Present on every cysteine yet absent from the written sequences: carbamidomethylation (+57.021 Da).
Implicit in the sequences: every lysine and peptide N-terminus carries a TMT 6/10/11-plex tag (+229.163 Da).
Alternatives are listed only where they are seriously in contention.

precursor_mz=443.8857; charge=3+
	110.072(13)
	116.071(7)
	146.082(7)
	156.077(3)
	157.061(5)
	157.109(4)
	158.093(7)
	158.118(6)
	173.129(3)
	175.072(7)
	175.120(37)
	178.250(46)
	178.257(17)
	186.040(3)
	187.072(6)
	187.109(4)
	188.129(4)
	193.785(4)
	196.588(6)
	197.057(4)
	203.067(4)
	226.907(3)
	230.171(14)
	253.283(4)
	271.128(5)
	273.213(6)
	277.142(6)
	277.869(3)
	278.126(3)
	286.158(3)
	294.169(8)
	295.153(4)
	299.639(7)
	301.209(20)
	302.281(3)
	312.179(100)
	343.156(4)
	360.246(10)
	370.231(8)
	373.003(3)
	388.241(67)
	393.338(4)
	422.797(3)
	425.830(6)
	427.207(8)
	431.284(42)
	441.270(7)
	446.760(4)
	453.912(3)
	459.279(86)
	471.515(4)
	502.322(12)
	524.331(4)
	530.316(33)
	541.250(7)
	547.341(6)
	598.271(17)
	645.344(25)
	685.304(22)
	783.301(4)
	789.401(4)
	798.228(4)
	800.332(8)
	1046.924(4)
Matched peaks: {"175.120": "y1", "312.179": "y2", "427.207": "y3", "541.250": "y4", "271.128": "y4²⁺", "598.271": "y5", "299.639": "y5²⁺", "685.304": "y6", "343.156": "y6²⁺", "800.332": "y7", "301.209": "b1", "388.241": "b2", "459.279": "b3", "530.316": "b4", "645.344": "b5", "789.401": "b7", "157.109": "y1-H2O", "158.093": "y1-NH3", "294.169": "y2-H2O", "295.153": "y2-NH3", "783.301": "y7-NH3", "370.231": "b2-H2O", "441.270": "b3-H2O", "273.213": "a1", "360.246": "a2", "431.284": "a3", "502.322": "a4", "175.072": "N[Deamidated]S-CO internal", "187.072": "AN[Deamidated] internal", "203.067": "N[Deamidated]S internal", "110.072": "immonium H", "230.171": "intact tag"}
Proposed sequence: ASAAN[Deamidated]SGNDHR
Reliability: high
Mods: deamidation on N5
Chemical formula: C49[13C]4H85N18[15N]O21
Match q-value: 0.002
Organism: Desulfitobacterium hafniense
Order not shown by the fragments: none

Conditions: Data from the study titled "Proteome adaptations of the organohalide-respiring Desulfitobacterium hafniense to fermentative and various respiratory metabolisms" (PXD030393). The specimen is from Desulfitobacterium hafniense DCB-2. Conditions of this sample: strain: DCB-2; material: cells; extract: OFF-Gel peptide fraction; fraction: 05. Proteins were cut into peptides with trypsin. Setup: Orbitrap Fusion Lumos, HCD.